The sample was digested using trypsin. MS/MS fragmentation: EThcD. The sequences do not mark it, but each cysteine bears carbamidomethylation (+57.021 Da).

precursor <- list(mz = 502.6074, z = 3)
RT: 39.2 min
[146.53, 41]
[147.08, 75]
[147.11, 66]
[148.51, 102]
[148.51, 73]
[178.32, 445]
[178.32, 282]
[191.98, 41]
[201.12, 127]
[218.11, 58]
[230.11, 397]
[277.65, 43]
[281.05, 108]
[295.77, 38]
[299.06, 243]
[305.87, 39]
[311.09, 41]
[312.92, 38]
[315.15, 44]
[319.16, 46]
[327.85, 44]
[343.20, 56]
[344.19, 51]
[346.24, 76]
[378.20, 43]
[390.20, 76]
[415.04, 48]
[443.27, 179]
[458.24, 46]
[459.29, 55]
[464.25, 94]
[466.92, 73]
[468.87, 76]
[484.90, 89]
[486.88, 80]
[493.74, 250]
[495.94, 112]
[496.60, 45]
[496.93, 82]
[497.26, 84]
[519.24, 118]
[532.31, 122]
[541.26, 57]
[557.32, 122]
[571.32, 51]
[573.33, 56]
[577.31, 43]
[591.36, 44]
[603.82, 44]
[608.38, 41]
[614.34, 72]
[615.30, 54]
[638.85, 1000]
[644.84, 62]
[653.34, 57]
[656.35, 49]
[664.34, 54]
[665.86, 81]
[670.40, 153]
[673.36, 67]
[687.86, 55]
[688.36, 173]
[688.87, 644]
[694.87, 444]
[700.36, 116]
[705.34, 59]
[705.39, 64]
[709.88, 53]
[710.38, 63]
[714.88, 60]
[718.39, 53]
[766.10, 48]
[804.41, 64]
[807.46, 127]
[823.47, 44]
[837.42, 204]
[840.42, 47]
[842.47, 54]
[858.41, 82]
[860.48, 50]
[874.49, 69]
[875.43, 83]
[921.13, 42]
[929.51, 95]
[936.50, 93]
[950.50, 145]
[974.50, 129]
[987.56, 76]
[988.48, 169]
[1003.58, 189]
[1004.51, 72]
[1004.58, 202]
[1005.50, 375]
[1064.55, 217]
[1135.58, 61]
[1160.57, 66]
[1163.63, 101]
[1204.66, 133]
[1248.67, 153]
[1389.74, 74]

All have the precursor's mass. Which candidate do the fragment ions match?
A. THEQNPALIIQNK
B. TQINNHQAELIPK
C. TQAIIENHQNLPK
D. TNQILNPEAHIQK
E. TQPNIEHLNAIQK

E, i.e. TQPNIEHLNAIQK. The number of matched b, y, c and z ions is 4 for A, 7 for B, 6 for C, 6 for D and 23 for E.

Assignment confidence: firm
Matched peaks: 147.11 = y1+, 459.29 = y4+, 573.33 = y5+, 823.47 = y7+, 638.85 = y11++, 443.27 = z4+, 557.32 = z5+, 670.40 = z6+, 807.46 = z7+, 936.50 = z8+, 1163.63 = z10+, 694.87 = z12++, 230.11 = b2+, 344.19 = c3+, 458.24 = c4+, 571.32 = c5+, 700.36 = c6+, 837.42 = c7+, 950.50 = c8+, 1064.55 = c9+, 1135.58 = c10+, 1248.67 = c11+, 688.87 = c12++, 1389.74 = z12+H+, 496.93 = precursor-NH3+++, 497.26 = precursor-NH3+++ isotope